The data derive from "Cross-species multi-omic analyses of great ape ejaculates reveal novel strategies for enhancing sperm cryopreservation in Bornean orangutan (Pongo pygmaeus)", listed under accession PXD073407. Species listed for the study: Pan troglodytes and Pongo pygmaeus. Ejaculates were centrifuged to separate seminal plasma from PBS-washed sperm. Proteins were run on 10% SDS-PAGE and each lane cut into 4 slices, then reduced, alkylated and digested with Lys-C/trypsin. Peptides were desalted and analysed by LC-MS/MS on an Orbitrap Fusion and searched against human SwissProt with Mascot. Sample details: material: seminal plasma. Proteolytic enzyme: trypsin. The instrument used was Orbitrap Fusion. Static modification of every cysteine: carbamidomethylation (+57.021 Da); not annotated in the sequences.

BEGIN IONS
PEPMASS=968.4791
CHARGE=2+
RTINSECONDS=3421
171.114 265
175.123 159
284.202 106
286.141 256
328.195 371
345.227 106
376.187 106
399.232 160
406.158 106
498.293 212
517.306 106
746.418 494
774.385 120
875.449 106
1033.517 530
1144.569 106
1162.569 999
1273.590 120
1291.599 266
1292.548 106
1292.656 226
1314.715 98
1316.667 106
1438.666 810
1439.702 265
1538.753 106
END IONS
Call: AVLDVFEEGTEASAATAVR (prob. 99%)
Molecular formula: C83H134N22O31; Intensity explained: 75%; Bonds covered: 10 of 18; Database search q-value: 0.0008; Residues the ladder does not order: A1-V2, D4-V5, G9-T10, A12-A14, A15-T16, A17-R19
Explained peaks: 171.114 b(2), 284.202 b(3), 328.195 y(3)-NH3, 345.227 y(3), 376.187 internal VFE, 406.158 internal FEE, 498.293 b(5), 517.306 y(5), 746.418 y(8), 875.449 y(9), 1033.517 y(11), 1144.569 y(12)-H2O, 1162.569 y(12), 1273.590 y(13)-H2O, 1291.599 y(13), 1438.666 y(14)